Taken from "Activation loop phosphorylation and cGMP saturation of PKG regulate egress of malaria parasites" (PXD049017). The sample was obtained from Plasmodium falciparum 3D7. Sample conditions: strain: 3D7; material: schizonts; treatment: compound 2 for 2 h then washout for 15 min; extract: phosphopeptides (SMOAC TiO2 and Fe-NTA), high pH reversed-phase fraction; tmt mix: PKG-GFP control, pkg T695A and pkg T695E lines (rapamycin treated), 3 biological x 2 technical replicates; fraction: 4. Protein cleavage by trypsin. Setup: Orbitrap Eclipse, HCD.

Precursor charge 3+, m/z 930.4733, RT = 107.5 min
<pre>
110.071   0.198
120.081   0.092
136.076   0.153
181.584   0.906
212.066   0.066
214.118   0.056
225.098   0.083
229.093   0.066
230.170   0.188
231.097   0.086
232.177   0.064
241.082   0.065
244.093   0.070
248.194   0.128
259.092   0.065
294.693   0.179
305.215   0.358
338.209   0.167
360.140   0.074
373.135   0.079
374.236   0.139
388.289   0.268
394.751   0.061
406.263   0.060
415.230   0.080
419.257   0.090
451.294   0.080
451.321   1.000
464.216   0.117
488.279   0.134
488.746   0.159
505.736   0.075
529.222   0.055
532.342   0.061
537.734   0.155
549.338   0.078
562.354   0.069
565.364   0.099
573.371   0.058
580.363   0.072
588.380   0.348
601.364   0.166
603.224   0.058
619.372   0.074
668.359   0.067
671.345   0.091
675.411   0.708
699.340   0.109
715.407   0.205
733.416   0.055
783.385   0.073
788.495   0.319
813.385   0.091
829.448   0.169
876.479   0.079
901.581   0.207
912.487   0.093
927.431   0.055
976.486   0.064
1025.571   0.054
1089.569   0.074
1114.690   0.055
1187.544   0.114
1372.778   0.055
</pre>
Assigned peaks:
ion	m/z
H immonium	110.07
internal NV	214.12
internal SH	225.10
internal NN	229.09
internal TE	231.10
internal EE-H2O	241.08
internal EN	244.09
internal EE	259.09
y2^2	294.69
intact tag	305.22
y3^2	338.21
internal TEE	360.14
internal EEN	373.14
y4^2	394.75
y5^2	451.29
y1	451.32
b2-H3PO4	488.28
y7-NH3^2	549.34
y2	588.38
b3-H3PO4	601.36
a3	671.35
y3	675.41
b3	699.34
b4-H3PO4	715.41
y4	788.50
b4	813.39
b5-H3PO4	829.45
y5	901.58
b5	927.43
b6-H3PO4	976.49
b7-H3PO4	1089.57
y7	1114.69
b7	1187.54
y9	1372.78
Candidate: (tmtpro)-S(ph)NLNNM(ox)LTEEENVLISHK(tmtpro) 0.99
Intensity explained: 61% | Backbone bonds with an ion: 11 of 17 | Precursor neutral mass: 2788.398 Da